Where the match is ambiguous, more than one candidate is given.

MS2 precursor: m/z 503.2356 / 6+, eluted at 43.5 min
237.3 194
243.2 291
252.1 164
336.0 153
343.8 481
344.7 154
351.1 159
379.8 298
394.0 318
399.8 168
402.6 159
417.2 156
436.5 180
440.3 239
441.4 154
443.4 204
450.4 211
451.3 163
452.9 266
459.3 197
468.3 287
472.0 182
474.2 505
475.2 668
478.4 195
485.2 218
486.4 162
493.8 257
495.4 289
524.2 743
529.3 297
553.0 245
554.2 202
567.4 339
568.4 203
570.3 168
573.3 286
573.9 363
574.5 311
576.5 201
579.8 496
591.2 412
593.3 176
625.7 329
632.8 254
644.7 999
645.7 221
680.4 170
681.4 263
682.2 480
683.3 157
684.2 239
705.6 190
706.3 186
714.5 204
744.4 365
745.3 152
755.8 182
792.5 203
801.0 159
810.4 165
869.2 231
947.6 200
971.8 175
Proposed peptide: SENHVFADAIGHHIQNVVVHEGEHDSH (confidence 99%)
Molecular formula: C129H188N42O43; Theoretical neutral mass: 3013.3815 Da; Share of listed intensity explained: 32%; Bonds covered: 13 of 26; Measured neutral mass: 3013.370 Da; Residues the ladder does not order: S1-H4, A7-A9, H13-N16, G22-E23, H24-D25, S26-H27
Annotated peaks:
y2: 243.2
a4: 440.3
b4: 468.3
y8^2: 474.2
y4: 495.4
b5: 567.4
y15^3: 579.8
b16^3: 591.2
y16^3: 625.7
y17^3: 644.7
y6: 681.4
y18^3: 682.2
b6: 714.5
y7: 810.4
y15^2: 869.2

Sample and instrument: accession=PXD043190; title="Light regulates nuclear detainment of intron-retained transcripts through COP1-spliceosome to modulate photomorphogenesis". The sample is from Arabidopsis thaliana. Immunoprecipitation of tagged DCS proteins, on-bead Lys-C/trypsin digestion, StageTip cleanup; Easy-nLC 1200 with a 35 cm C18 column, 75 min gradient; Orbitrap Eclipse DDA with HCD fragmentation and ion-trap MS2. Sample details: genotype: DCS4 overexpression (Flag tag); treatment: immunoprecipitation bait DCS4 (Flag tag). Proteolysis: trypsin. Fragmentation | HCD. Low-resolution MS/MS; allow 0.5 m/z on fragment masses.